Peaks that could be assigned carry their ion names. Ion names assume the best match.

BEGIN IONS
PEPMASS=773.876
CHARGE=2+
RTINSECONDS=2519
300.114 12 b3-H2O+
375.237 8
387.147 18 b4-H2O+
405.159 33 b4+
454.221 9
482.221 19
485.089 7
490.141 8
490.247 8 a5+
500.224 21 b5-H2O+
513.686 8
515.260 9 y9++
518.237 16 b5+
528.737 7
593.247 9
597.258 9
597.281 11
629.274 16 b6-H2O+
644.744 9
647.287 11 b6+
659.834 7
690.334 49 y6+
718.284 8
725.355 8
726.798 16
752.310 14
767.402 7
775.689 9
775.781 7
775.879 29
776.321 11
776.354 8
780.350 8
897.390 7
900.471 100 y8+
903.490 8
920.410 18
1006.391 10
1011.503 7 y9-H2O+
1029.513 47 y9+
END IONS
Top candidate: ETSSIEPLPSDFPK
Est. probability: 0.90
Not ruled out: nothing close
Modified residues: none | Theoretical neutral mass: 1545.7563 Da | Share of listed intensity explained: 55% | Backbone bonds with an ion: 4 of 13 | Measured neutral mass: 1545.737 Da

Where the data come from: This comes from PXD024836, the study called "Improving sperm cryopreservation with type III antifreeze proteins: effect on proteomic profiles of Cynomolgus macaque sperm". Experimental condition: organism: Macaca fascicularis; material: sperm. Proteolytic enzyme: trypsin. Source instrument: timsTOF Pro.